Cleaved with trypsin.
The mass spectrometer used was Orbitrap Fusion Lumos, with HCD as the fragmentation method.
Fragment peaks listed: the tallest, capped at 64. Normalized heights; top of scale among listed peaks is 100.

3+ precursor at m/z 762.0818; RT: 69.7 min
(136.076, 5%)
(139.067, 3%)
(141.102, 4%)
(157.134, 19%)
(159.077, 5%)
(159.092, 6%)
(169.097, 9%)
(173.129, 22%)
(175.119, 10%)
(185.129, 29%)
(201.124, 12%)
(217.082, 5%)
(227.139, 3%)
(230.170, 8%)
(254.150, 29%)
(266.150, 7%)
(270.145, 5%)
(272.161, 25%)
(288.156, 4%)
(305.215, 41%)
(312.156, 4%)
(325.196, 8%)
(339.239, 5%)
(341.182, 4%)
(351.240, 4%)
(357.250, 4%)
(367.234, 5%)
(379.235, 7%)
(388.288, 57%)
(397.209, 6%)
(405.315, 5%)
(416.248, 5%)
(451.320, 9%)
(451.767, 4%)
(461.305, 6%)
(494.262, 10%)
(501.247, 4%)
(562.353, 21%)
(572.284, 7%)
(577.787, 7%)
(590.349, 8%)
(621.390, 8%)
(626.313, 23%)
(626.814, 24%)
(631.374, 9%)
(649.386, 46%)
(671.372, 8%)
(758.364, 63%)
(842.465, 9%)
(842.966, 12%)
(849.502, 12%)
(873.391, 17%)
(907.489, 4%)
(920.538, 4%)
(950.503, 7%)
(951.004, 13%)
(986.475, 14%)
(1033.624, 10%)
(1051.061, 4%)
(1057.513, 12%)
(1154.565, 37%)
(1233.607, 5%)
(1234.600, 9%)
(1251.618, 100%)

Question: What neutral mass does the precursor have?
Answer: With 1.00728 as the proton mass, (m/z − 1.00728) × 3 = 2283.224 Da.

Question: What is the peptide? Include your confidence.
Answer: LASLSEK(+304.21)PPAIDWAYYR, confident, 99%

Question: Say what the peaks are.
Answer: 136.08 imm(Y), 141.10 PA-28 internal, 157.13 a2, 159.08 AS internal, 159.09 imm(W), 169.10 PA internal, 173.13 SL-28 internal, 175.12 y1, 185.13 b2, 201.12 SL internal, 217.08 SE internal, 254.15 b3-18, 266.15 PPA internal, 270.15 SLS-18 internal, 272.16 b3, 288.16 SLS internal, 305.22 intact tag, 367.23 b4-18, 379.24 PPAI internal, 397.21 PAID internal, 494.26 PPAID internal, 501.25 y3, 562.35 EK(+304.21) internal, 572.28 y4, 577.79 y9^2+, 626.31 y10^2+, 626.81 y10^2+ 13C, 631.37 SEK(+304.21)-18 internal, 649.39 SEK(+304.21) internal, 758.36 y5, 842.47 y11^2+, 842.97 y11^2+ 13C, 873.39 y6, 950.50 y13^2+, 951.00 y13^2+ 13C, 986.48 y7, 1033.62 b7, 1057.51 y8, 1154.57 y9, 1233.61 y10-18, 1234.60 y10-17, 1251.62 y10

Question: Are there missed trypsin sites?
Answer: No missed cleavages.